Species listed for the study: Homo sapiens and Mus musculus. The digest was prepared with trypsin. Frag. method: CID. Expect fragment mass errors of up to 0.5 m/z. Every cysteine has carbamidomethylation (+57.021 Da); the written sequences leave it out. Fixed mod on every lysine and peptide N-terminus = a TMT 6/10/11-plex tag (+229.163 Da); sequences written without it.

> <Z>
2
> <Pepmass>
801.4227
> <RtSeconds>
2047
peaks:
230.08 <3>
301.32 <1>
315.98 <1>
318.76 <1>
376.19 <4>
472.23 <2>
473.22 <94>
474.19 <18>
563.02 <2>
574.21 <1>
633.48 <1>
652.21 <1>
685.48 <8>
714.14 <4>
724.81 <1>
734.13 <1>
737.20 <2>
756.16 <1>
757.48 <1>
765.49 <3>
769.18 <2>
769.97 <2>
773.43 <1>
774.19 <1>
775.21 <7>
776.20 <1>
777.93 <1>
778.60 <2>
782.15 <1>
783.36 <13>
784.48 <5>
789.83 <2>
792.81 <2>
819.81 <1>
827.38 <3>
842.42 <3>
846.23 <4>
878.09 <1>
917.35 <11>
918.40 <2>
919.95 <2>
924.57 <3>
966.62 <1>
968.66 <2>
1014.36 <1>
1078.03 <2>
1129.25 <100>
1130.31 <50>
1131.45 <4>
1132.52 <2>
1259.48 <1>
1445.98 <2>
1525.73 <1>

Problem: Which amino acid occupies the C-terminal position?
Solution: K (lysine).

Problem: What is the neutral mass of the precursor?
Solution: Applying (m/z − 1.00728) × 2 yields 1600.831 Da.

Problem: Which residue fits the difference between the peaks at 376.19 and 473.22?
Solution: It works out to 97.03, which fits proline (P) (residue mass 97.05).

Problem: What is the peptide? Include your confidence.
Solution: GQCAEAAPDPK 98%

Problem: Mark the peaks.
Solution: 376.19 = y1, 473.22 = y2, 685.48 = y4, 827.38 = y6, 775.21 = b5, 846.23 = b6, 917.35 = b7, 1014.36 = b8, 1129.25 = b9, 474.19 = y2 M+1, 776.20 = b5 M+1, 918.40 = b7 M+1, 1130.31 = b9 M+1

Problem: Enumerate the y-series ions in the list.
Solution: y1, y2, y4 and y6.

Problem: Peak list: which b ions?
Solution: b5, b6, b7, b8 and b9.

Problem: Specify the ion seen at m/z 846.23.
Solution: The m/z 846.23 peak is b6, meaning the first 6 residues (GQCAEA), charge 1+.